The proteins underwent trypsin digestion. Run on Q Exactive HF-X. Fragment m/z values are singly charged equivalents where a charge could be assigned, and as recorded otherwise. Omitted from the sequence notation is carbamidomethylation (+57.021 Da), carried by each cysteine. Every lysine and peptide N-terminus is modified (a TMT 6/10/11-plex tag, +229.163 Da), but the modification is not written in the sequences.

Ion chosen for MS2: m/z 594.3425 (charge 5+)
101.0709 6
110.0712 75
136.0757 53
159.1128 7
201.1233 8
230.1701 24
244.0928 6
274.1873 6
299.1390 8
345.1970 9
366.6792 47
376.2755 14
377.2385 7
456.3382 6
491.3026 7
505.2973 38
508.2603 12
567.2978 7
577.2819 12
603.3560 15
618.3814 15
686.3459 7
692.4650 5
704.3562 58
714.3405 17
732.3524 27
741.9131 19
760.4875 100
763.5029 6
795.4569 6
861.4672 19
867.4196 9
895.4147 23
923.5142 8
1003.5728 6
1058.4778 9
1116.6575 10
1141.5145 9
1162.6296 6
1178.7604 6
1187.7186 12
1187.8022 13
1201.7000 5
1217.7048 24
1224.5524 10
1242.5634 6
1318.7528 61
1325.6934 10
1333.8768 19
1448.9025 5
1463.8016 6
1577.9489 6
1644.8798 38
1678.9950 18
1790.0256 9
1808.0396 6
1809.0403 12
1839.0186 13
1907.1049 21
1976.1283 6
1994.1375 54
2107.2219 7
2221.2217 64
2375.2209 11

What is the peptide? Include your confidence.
{"FQIQDISVETEDNKEKK": "99%"}

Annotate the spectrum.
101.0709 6 immonium Q
110.0712 75 ?
136.0757 53 ?
159.1128 7 ?
201.1233 8 ?
230.1701 24 whole tag
244.0928 6 ?
274.1873 6 ?
299.1390 8 ?
345.1970 9 ?
366.6792 47 ?
376.2755 14 y1
377.2385 7 b1
456.3382 6 ?
491.3026 7 ?
505.2973 38 b2
508.2603 12 ?
567.2978 7 ?
577.2819 12 ?
603.3560 15 y9^3
618.3814 15 b3
686.3459 7 ?
692.4650 5 ?
704.3562 58 ?
714.3405 17 ?
732.3524 27 ?
741.9131 19 ?
760.4875 100 ?
763.5029 6 ?
795.4569 6 ?
861.4672 19 b5
867.4196 9 ?
895.4147 23 ?
923.5142 8 ?
1003.5728 6 ?
1058.4778 9 ?
1116.6575 10 ?
1141.5145 9 ?
1162.6296 6 ?
1178.7604 6 ?
1187.7186 12 ?
1187.8022 13 ?
1201.7000 5 ?
1217.7048 24 ?
1224.5524 10 ?
1242.5634 6 ?
1318.7528 61 ?
1325.6934 10 ?
1333.8768 19 y5
1448.9025 5 y6
1463.8016 6 ?
1577.9489 6 y7
1644.8798 38 ?
1678.9950 18 y8
1790.0256 9 y9-H2O
1808.0396 6 y9
1809.0403 12 y9 isotope
1839.0186 13 ?
1907.1049 21 y10
1976.1283 6 y11-H2O
1994.1375 54 y11
2107.2219 7 y12
2221.2217 64 ?
2375.2209 11 ?